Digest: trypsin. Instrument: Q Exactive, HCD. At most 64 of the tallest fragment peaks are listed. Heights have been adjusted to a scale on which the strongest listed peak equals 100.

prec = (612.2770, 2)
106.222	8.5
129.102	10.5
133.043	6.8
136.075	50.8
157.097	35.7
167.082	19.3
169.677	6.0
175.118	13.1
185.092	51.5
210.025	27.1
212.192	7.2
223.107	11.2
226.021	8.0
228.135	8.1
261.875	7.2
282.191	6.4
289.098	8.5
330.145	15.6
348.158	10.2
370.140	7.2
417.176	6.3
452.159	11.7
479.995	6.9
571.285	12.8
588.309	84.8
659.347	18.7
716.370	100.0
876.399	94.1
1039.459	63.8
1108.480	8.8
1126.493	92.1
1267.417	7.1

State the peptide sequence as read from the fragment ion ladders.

At charge 2+, a precursor m/z of 612.2770 gives a neutral mass of 1222.539 Da.

y series read C-terminus first; origin at water plus a proton (19.018):
y1 175.118: +156.100 = R
y? 588.309: +413.191 = a stretch that the mass alone does not identify
y? 659.347: +71.038 = A
y? 716.370: +57.023 = G
y? 876.399: +160.029 = C(+57.02)
y? 1039.459: +163.060 = Y
y? 1126.493: +87.034 = S
From the final y ion to the full peptide (MH+): 97.05 = P

Series: b; read from: N-terminus; start: a proton (1.007):
b2 185.092: +184.085 = possibly P + S
b3 348.158: +163.066 = Y

So far the sequence reads PSYC(cam)GA[gap 413.191]R, with masses in place of the unread parts.

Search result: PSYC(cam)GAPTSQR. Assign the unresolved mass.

PTSQ weighs 413.191, for the gap of 413.191.
Its calculated mass is 1222.540 Da, and the precursor gives 1222.539.

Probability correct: 99%
Matched peaks:
133.043	immonium C(cam)
136.075	immonium Y
157.097	a2
167.082	b2-H2O
175.118	y1
185.092	b2
289.098	internal C(cam)GA
330.145	b3-H2O
348.158	b3
452.159	internal YC(cam)GA
571.285	y5-NH3
588.309	y5
659.347	y6
716.370	y7
876.399	y8
1039.459	y9
1108.480	y10-H2O
1126.493	y10